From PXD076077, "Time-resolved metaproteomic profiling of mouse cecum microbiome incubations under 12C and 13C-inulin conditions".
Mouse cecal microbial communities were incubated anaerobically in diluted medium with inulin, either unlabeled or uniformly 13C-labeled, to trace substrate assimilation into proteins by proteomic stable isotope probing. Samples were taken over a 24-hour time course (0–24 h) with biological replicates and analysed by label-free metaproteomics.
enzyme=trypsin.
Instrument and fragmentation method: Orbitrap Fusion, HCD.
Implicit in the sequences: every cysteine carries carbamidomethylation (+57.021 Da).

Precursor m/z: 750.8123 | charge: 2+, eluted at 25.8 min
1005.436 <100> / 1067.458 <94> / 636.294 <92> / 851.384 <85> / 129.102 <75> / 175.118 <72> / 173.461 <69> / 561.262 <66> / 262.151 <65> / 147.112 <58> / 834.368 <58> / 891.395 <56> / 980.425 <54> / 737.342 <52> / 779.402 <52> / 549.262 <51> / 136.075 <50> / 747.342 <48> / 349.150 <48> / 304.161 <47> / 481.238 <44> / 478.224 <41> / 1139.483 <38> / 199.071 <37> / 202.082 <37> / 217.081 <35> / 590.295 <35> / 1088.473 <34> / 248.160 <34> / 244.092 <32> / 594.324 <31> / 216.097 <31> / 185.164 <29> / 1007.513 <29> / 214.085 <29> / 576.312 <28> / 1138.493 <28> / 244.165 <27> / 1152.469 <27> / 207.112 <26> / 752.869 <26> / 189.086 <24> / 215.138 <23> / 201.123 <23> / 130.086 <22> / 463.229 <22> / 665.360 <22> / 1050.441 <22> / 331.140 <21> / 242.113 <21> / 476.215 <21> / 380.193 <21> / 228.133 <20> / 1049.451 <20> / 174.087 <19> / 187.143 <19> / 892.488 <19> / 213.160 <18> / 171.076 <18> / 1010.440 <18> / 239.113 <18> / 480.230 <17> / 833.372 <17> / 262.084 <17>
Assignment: NSFM(ox)NGSWGAEER
Estimated confidence: 0.99
Close rivals: none close
Chemical formula: C62H89N19O23S; Calculated mass: 1499.6099 Da; Bonds covered: 9 of 12; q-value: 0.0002; Measured neutral mass: 1499.610 Da; Stretches of unproven order: N1-S2, G9-E11
Annotation: a2 = 174.087, y1 = 175.118, b2 = 202.082, y2 = 304.161, b3-H2O = 331.140, b3 = 349.150, y5 = 561.262, y6 = 747.342, y7 = 834.368, y8 = 891.395, y9 = 1005.436, y10-CH4SO = 1088.473, y10 = 1152.469